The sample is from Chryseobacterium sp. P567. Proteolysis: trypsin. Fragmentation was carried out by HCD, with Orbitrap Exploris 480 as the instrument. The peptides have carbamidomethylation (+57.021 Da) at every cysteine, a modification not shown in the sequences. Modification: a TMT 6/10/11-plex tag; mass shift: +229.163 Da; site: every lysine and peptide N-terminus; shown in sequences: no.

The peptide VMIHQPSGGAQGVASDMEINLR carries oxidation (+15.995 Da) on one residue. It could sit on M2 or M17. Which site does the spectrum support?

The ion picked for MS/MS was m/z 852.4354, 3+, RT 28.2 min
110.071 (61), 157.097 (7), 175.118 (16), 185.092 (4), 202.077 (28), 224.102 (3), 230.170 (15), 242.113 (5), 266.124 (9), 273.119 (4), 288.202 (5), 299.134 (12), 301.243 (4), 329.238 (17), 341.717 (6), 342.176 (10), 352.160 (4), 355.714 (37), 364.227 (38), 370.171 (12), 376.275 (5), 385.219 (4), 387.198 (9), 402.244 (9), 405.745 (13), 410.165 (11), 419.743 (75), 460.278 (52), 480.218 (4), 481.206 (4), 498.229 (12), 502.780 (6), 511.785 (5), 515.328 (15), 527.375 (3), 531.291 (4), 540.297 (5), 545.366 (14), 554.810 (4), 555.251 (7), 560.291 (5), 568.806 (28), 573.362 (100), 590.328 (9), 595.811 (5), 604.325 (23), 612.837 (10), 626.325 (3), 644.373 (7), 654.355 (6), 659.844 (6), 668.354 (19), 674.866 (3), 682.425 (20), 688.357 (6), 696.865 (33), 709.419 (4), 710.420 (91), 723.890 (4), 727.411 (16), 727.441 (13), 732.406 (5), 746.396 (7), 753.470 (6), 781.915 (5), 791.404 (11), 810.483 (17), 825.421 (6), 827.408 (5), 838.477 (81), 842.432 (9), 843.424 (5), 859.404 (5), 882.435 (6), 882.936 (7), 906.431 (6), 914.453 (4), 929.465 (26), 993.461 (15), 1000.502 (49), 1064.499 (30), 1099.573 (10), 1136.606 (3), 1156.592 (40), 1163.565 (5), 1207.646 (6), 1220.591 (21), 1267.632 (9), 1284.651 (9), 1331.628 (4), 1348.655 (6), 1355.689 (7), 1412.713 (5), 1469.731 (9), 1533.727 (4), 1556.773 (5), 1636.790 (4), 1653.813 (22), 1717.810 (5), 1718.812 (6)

Site: M17. Peptide: VMIHQPSGGAQGVASDM(+15.99)EINLR. Fits M17, not M2: b3 at 573.362, b4 at 710.420 and b5 at 838.477.

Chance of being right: 0.99
Peak assignments: 110.071 is immonium H, 157.097 is internal GV, 175.118 is y1, 185.092 is internal PS, 224.102 is internal PSG-H2O, 230.170 is intact tag, 242.113 is internal PSG, 266.124 is internal HQ, 273.119 is internal SGGA, 288.202 is y2, 299.134 is internal PSGG, 301.243 is a1, 329.238 is b1, 355.714 is b4²⁺, 370.171 is internal QPSG, 385.219 is y3-NH3, 387.198 is y6-H2O²⁺, 402.244 is y3, 419.743 is b5²⁺, 460.278 is b2, 498.229 is internal PSGGAQ, 502.780 is b7-H2O²⁺, 511.785 is b7²⁺, 515.328 is y4, 531.291 is b8-H2O²⁺, 540.297 is b8²⁺, 545.366 is a3, 560.291 is b9-NH3²⁺, 568.806 is b9²⁺, 573.362 is b3, 595.811 is b10-NH3²⁺, 604.325 is b10²⁺, 644.373 is y5, 659.844 is b11-NH3²⁺, 668.354 is b11²⁺, 682.425 is a4, 688.357 is b12-NH3²⁺, 696.865 is b12²⁺, 710.420 is b4, 727.411 is y6-CH4SO, 746.396 is b13²⁺, 781.915 is b14²⁺, 791.404 is y6, 810.483 is a5, 827.408 is y17-CH4SO²⁺, 838.477 is b5, 842.432 is y7-CH4SO, 859.404 is y17²⁺, 906.431 is y7, 929.465 is y8-CH4SO, 993.461 is y8, 1000.502 is y9-CH4SO, 1064.499 is y9, 1099.573 is y10-CH4SO, 1136.606 is b9, 1156.592 is y11-CH4SO, 1163.565 is y10, 1207.646 is b10, 1220.591 is y11, 1284.651 is y12-CH4SO, 1331.628 is y12-NH3, 1348.655 is y12, 1355.689 is y13-CH4SO, 1412.713 is y14-CH4SO, 1469.731 is y15-CH4SO, 1533.727 is y15, 1653.813 is y17-CH4SO, 1717.810 is y17, 1718.812 is y17 isotope